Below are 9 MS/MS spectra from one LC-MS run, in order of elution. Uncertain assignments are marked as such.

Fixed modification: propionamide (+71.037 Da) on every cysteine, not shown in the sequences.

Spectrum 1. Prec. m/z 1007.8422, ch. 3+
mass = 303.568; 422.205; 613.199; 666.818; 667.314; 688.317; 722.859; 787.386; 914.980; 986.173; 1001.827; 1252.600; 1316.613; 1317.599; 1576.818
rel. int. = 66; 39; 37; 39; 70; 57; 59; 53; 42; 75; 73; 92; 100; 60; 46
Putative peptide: ALNDHHVYLEGTLLKPNM(ox)VTAGHACTK as its M+1 isotope [60%]
Assigned peaks: {"422.205": "y3", "1316.613": "y12", "722.859": "y13^2", "914.980": "y17^2", "688.317": "b6", "787.386": "b7", "1576.818": "b14", "666.818": "b12-H2O^2", "667.314": "b12-NH3^2", "986.173": "precursor-CH4SO^3", "1001.827": "precursor-NH3^3"}

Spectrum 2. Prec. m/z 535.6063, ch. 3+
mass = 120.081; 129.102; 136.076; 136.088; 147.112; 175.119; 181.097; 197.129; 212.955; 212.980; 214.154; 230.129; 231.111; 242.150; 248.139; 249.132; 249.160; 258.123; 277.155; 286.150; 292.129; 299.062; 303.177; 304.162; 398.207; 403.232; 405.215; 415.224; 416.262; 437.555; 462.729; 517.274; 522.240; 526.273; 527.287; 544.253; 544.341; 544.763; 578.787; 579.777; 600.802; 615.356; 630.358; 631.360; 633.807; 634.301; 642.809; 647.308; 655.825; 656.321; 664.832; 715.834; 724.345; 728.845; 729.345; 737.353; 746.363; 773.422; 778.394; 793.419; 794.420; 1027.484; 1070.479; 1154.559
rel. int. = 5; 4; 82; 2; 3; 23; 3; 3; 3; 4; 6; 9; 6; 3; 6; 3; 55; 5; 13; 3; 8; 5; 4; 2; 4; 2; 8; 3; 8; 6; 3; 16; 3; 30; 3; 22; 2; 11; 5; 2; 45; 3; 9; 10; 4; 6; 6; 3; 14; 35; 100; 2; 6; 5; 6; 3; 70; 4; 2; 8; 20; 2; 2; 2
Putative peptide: IYQIYEGTAQIQR, carrying a sodium ion in place of a proton (+21.982 Da) at an undetermined site [90%]
Assigned peaks: {"175.119": "y1", "303.177": "y2", "416.262": "y3", "615.356": "y5", "773.422": "y7", "462.729": "y8^2", "600.802": "y10^2", "664.832": "y11^2", "746.363": "y12^2", "277.155": "b2", "405.215": "b3", "286.150": "y2-NH3", "1070.479": "y9-NH3", "655.825": "y11-H2O^2", "656.321": "y11-NH3^2", "737.353": "y12-H2O^2", "249.160": "a2", "214.154": "internal QI-CO", "242.150": "internal QI", "292.129": "internal YQ", "136.076": "immonium Y"}

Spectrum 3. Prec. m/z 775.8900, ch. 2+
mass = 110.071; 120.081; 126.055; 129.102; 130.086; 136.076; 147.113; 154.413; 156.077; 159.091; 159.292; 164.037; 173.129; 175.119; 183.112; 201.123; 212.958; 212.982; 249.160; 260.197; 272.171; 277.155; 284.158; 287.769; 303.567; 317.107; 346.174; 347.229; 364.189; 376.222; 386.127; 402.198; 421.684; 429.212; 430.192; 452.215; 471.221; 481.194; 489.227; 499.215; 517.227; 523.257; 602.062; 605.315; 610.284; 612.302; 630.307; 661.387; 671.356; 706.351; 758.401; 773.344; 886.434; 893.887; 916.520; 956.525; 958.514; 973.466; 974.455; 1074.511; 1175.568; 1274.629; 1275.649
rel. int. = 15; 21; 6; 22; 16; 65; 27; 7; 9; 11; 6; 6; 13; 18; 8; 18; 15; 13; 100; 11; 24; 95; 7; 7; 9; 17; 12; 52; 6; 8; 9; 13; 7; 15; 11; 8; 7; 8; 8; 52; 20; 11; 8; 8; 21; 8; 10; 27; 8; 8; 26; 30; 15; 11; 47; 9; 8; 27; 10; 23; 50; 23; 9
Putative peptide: LYVTTSLYSAW(kyn)DK [90%]
Mods: oxidation to kynurenine on W11
Molecular formula: C72H107N15O23
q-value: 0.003
Assigned peaks: {"147.113": "y1", "452.215": "y3", "523.257": "y4", "610.284": "y5", "773.344": "y6", "886.434": "y7", "973.466": "y8", "1074.511": "y9", "1175.568": "y10", "1274.629": "y11", "277.155": "b2", "376.222": "b3", "129.102": "y1-H2O", "130.086": "y1-NH3", "249.160": "a2", "173.129": "internal VT-CO", "183.112": "internal VT-H2O", "201.123": "internal VT", "346.174": "internal YVT-H2O", "364.189": "internal YVT", "136.076": "immonium Y", "159.091": "immonium W"}

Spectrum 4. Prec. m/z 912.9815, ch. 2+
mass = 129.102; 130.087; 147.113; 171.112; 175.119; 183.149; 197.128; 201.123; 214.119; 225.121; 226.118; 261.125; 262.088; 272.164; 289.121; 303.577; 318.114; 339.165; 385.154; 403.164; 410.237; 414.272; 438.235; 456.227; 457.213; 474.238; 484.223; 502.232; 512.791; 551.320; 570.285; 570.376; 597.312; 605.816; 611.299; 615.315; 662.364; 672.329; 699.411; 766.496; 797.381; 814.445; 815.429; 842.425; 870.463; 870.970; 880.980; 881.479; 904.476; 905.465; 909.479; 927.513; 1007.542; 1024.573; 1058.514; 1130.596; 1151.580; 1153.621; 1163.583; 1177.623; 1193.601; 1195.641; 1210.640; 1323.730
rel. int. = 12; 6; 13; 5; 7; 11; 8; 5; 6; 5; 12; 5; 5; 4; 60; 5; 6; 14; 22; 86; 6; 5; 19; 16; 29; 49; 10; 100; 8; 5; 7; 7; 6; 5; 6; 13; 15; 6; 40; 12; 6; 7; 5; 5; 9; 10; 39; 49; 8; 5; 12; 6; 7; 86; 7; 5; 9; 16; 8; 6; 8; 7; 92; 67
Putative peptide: (fo)-IM(ox)NVIGEPIDERGPIK [85%]
Mods: formylation on the N-terminus and oxidation on M2
Molecular formula: C79H133N21O26S
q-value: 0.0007
Assigned peaks: {"147.113": "y1", "414.272": "y4", "570.376": "y5", "699.411": "y6", "814.445": "y7", "927.513": "y8", "1024.573": "y9", "512.791": "y9^2", "1153.621": "y10", "1210.640": "y11", "605.816": "y11^2", "1323.730": "y12", "662.364": "y12^2", "842.425": "y15^2", "289.121": "b2", "403.164": "b3", "502.232": "b4", "615.315": "b5", "672.329": "b6", "129.102": "y1-H2O", "130.087": "y1-NH3", "1007.542": "y9-NH3", "1193.601": "y11-NH3", "225.121": "b2-CH4SO", "339.165": "b3-CH4SO", "385.154": "b3-H2O", "438.235": "b4-CH4SO", "484.223": "b4-H2O", "551.320": "b5-CH4SO", "597.312": "b5-H2O", "261.125": "a2", "474.238": "a4", "880.980": "precursor-CH4SO^2", "904.476": "precursor-NH3^2", "171.112": "internal IG", "214.119": "internal NV", "881.479": "precursor-CH4SO^2 13C"}

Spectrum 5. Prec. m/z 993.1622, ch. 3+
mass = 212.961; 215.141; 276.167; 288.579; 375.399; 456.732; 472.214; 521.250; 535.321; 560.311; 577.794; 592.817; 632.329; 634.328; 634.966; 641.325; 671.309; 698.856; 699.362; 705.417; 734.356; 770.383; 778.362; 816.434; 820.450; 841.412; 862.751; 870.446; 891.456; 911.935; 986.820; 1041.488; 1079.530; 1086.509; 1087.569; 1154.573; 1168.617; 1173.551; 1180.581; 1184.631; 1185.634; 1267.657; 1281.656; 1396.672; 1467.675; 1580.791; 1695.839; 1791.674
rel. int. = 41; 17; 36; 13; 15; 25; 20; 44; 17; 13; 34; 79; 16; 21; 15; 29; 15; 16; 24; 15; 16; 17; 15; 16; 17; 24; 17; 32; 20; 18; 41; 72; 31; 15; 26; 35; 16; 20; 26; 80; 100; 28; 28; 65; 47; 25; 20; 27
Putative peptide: AREDAQVAAEILEIADTTSGDKSSLETR as its M+1 isotope [99%]
Mods: none
Molecular formula: C122H206N36O50
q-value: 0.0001
Assigned peaks: {"276.167": "y2", "820.450": "y7", "1079.530": "y10", "1180.581": "y11", "641.325": "y12^2", "1396.672": "y13", "1467.675": "y14", "734.356": "y14^2", "1580.791": "y15", "472.214": "b4", "671.309": "b6", "770.383": "b7", "841.412": "b8", "456.732": "b9^2", "1041.488": "b10", "521.250": "b10^2", "1154.573": "b11", "577.794": "b11^2", "1267.657": "b12", "634.328": "b12^2", "698.856": "b13^2", "1695.839": "b16", "986.820": "precursor-H2O^3", "699.362": "b13^2 13C"}

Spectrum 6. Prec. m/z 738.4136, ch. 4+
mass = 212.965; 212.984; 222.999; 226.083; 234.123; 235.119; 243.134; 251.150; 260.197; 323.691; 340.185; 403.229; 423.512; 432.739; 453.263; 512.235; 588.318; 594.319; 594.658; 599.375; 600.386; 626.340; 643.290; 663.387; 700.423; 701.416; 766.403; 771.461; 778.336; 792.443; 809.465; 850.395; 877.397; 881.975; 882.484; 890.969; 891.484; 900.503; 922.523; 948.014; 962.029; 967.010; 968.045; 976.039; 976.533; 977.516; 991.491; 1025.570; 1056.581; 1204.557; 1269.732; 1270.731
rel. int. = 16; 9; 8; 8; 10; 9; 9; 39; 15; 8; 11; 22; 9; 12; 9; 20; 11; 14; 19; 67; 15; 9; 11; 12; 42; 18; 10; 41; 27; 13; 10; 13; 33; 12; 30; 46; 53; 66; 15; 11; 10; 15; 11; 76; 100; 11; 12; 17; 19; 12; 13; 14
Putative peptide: IHTTDKILPHLPGLEDLGVEATPLELK as its M+1 isotope [99%]
Mods: none
Molecular formula: C134H221N33O41
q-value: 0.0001
Assigned peaks: {"260.197": "y2", "599.375": "y5", "700.423": "y6", "771.461": "y7", "900.503": "y8", "1056.581": "y10", "251.150": "b2", "1269.732": "b11", "594.319": "b16^3", "976.039": "b18^2", "1025.570": "b19^2", "882.484": "y8-H2O", "453.263": "b8-NH3^2", "881.975": "b16-H2O^2", "235.119": "internal PH", "243.134": "internal LE", "340.185": "internal PLE", "512.235": "internal PGLED", "594.658": "b16^3 13C", "976.533": "b18^2 13C", "1270.731": "b11 13C"}

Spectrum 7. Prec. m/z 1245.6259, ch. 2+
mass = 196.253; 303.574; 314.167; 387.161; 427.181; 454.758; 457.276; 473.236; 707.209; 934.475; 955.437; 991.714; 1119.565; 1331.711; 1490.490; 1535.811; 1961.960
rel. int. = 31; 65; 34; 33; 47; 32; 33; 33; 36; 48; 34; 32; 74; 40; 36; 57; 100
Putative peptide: ELASQPDVDGFLVGGASLKPEFVD [90%]
Mods: none
Molecular formula: C112H172N26O38
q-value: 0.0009
Assigned peaks: {"934.475": "y8", "1119.565": "y11", "1331.711": "y13", "1535.811": "y15", "1961.960": "y19", "314.167": "b3", "955.437": "b9", "427.181": "internal PDVD", "473.236": "internal PEFV"}

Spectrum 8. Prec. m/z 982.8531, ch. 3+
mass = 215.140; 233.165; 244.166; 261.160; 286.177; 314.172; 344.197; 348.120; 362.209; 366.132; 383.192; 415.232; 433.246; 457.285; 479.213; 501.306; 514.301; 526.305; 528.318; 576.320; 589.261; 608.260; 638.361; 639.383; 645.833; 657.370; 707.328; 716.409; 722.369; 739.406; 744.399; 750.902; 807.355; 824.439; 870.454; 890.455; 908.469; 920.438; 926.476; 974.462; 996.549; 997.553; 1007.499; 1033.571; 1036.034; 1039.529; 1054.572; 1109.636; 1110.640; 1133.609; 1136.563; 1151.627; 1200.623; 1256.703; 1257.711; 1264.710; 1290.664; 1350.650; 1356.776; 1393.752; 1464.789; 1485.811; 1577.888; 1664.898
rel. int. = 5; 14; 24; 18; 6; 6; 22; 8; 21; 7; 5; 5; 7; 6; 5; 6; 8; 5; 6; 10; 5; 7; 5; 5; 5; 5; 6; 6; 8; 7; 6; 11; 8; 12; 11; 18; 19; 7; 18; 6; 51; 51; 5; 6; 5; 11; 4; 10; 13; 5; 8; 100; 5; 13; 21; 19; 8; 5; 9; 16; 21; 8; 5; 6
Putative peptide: LFTLAESLGGYESLAELPAIMTHASVPK as its M+1 isotope [99%]
Mods: none
Molecular formula: C134H213N31O41S
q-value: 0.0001
Assigned peaks: {"244.166": "y2", "501.306": "y5", "638.361": "y6", "739.406": "y7", "870.454": "y8", "1054.572": "y10", "1151.627": "y11", "576.320": "y11^2", "1264.710": "y12", "1393.752": "y13", "1464.789": "y14", "1577.888": "y15", "1664.898": "y16", "1036.034": "y20^2", "1200.623": "y23^2", "261.160": "b2", "362.209": "b3", "1133.609": "y11-H2O", "824.439": "y16-NH3^2", "344.197": "b3-H2O", "457.285": "b4-H2O", "528.318": "b5-H2O", "744.399": "b7-H2O", "1350.650": "b13-H2O", "233.165": "a2", "215.140": "internal TL", "286.177": "internal TLA", "314.172": "internal LAE", "433.246": "internal FTLA"}

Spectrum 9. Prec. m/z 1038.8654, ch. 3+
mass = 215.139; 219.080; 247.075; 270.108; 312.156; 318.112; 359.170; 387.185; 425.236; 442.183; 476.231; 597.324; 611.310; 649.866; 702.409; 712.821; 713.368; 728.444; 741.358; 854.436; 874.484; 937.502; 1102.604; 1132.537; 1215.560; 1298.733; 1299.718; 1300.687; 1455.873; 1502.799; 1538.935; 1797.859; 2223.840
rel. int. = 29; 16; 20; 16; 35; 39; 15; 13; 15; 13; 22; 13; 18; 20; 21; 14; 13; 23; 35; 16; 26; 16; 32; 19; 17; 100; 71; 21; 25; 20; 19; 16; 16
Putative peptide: TIPGDTAWLLYDTYGFPVDLTALIAEEK as its M+2 isotope [90%]
Mods: none
Molecular formula: C146H218N30O45
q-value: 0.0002
Assigned peaks: {"476.231": "y4", "702.409": "y6", "874.484": "y8", "1102.604": "y10", "1298.733": "y12", "649.866": "y12^2", "1502.799": "y14", "215.139": "b2", "387.185": "y3-H2O", "270.108": "internal PGD", "312.156": "internal PVD", "359.170": "internal TAW", "597.324": "internal PVDLTA"}

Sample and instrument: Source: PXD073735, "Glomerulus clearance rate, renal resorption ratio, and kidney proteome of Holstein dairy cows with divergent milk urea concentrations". The material is from Bos taurus. Sample conditions: strain: German Holstein; material: kidney cortex and medulla; medium: total mixed ration, 15% crude protein. Protease used: trypsin. Instrument | Q Exactive HF.